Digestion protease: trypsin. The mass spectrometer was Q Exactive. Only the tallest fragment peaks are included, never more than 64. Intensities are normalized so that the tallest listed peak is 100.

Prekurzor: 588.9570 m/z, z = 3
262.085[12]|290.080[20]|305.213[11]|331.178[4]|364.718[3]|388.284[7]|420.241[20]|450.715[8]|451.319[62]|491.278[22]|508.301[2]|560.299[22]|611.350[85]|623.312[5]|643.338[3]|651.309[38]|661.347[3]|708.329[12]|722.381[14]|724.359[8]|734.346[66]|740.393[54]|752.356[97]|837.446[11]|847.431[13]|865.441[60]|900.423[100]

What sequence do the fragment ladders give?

Precursor: m/z 588.9570; charge: 3+; neutral mass: 1763.849 Da.

y ions: C-terminus first, starting mass water plus a proton (19.018):
y1 451.319: +432.301 = K(+304.21)
y2 611.350: +160.031 = C(+57.02)
y3 740.393: +129.043 = E
y4 900.423: +160.030 = C(+57.02)
Intact peptide (MH+) less the final y ion: 864.43 = a stretch of undetermined residues

Starting from a proton (1.007), the b series reads from the N-terminus:
b1 420.241: +419.234 = D with the terminal +304.21
b2 491.278: +71.037 = A
b3 651.309: +160.031 = C(+57.02)
b4 752.356: +101.047 = T
b5 865.441: +113.085 = L/I

The matched sequence, [TMTpro]-DAC[Carbamidomethyl]TIC[Carbamidomethyl]EC[Carbamidomethyl]K[TMTpro], has a theoretical mass of 1763.850 Da. The masses do not tell L from I, so that choice is not read from the ladders.

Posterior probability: 99%
Peak identities: [(900.42, "y4"), (752.36, "b4"), (611.35, "y2"), (734.35, "b4-H2O"), (451.32, "y1"), (865.44, "b5"), (740.39, "y3"), (651.31, "b3"), (491.28, "b2"), (290.08, "int. C[Carbamidomethyl]E"), (420.24, "b1"), (722.38, "y3-H2O"), (847.43, "b5-H2O"), (262.09, "int. C[Carbamidomethyl]T"), (837.45, "a5"), (305.21, "cleaved tag"), (724.36, "a4"), (450.72, "y4++"), (623.31, "a3")]